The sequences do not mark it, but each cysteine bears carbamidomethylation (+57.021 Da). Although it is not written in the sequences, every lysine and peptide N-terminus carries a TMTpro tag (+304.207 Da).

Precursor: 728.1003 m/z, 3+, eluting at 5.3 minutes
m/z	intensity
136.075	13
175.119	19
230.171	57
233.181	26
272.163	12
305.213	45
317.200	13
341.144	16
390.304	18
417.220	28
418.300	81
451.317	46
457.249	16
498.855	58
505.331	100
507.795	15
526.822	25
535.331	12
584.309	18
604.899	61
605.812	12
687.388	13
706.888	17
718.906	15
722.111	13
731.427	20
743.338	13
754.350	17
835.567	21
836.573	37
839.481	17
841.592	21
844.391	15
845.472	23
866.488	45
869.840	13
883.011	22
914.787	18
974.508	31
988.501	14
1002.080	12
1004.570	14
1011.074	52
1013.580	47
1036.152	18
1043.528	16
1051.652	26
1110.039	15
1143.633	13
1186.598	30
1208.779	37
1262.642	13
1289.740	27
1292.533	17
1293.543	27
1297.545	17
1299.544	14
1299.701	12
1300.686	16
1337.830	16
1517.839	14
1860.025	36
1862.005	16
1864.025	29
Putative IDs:
  LSPENEPDLKK	very high
Chemical formula: C79[13C]21H167N17[15N]6O29
Monoisotopic mass: 2181.2827 Da
Error: -1.6 ppm
Bond coverage: 7 of 10
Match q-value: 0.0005
From protein: Ubiquitin-protein ligase E3C (UBE3C, Q15386)
Location: 740-750
Taxon: Homo sapiens
Neutral mass: 2181.279 Da
Stretches of unproven order: P3-E4, P7-D8, L9-K10
Annotation: 305.213 (intact tag), 341.144 (int. PEN), 390.304 (a1), 418.300 (b1), 451.317 (y1), 498.855 (y3²⁺), 505.331 (b2), 604.899 (y5²⁺), 722.111 (prec-H2O³⁺), 731.427 (b4), 839.481 (y9²⁺), 845.472 (b5), 866.488 (b10²⁺), 883.011 (y10²⁺), 974.508 (b6), 1186.598 (b8), 1208.779 (y5), 1337.830 (y6)

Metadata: The sample was sourced from Homo sapiens. Urea lysis, LysC/trypsin digestion, HLB desalting, TMT labelling with a pooled internal standard per batch, high-pH reversed-phase offline fractionation, nano C18 180-min gradient, data-dependent HCD MS/MS on Orbitrap Astral. The sample: run type: fraction series; material: spinal cord tissue; extract: high-pH reversed-phase peptide fraction; fraction: 86. enzyme=trypsin. Fragmentation: HCD; instrument: Orbitrap Astral.